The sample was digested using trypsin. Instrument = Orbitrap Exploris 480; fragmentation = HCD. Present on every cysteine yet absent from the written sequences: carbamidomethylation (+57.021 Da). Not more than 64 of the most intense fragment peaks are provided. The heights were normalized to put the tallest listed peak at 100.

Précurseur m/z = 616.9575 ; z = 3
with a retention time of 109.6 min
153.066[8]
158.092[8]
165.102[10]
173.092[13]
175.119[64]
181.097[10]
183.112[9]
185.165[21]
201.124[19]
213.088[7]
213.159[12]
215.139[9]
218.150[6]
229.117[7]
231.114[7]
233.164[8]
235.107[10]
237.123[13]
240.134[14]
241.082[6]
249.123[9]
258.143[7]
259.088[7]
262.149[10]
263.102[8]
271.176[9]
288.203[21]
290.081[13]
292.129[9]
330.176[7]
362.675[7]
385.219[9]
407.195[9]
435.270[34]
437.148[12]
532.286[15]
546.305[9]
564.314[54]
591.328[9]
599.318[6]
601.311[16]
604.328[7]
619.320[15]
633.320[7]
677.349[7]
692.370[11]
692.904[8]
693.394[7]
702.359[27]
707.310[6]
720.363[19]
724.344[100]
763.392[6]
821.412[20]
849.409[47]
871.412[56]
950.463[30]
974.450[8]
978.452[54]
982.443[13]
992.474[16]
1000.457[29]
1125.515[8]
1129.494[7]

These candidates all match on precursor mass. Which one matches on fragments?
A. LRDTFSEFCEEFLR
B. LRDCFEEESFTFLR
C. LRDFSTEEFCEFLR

C, namely LRDFSTEEFCEFLR.

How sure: 0.99
Peak identities: 158.092 is y1-NH3+; 175.119 is y1+; 235.107 is int FS; 263.102 is int DF; 271.176 is y2-NH3+; 288.203 is y2+; 290.081 is int CE; 362.675 is y5++; 385.219 is b3+; 435.270 is y3+; 437.148 is int EFC; 532.286 is b4+; 546.305 is y4-H2O+; 564.314 is y4+; 591.328 is a5+; 601.311 is b5-H2O+; 619.320 is b5+; 692.370 is a6+; 702.359 is b6-H2O+; 707.310 is y5-NH3+; 720.363 is b6+; 724.344 is y5+; 821.412 is a7+; 849.409 is b7+; 871.412 is y6+; 950.463 is a8+; 978.452 is b8+; 982.443 is y7-H2O+; 1000.457 is y7+; 1125.515 is b9+; 1129.494 is y8+